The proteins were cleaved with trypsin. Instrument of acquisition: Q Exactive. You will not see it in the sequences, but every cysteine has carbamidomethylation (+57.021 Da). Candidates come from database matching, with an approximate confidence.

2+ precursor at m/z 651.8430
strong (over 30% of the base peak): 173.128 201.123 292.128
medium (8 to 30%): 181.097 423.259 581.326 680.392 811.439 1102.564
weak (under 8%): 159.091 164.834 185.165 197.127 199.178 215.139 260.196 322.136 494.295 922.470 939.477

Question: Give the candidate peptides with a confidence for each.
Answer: TVYQMVSAYLK
Conf.: 99%

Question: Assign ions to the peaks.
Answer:
  173.128 a2
  201.123 b2
  260.196 y2
  292.128 internal-YQ
  322.136 internal-SAY
  423.259 y3
  494.295 y4
  581.326 y5
  680.392 y6
  811.439 y7
  922.470 y8-NH3
  1102.564 y9

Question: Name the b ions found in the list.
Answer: b2.

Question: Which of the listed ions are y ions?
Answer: y2, y3, y4, y5, y6, y7 and y9.

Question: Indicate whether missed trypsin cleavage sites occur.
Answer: Zero.

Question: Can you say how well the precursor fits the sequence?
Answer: The m/z should be 651.8418 in theory, so the error is +1.9 ppm.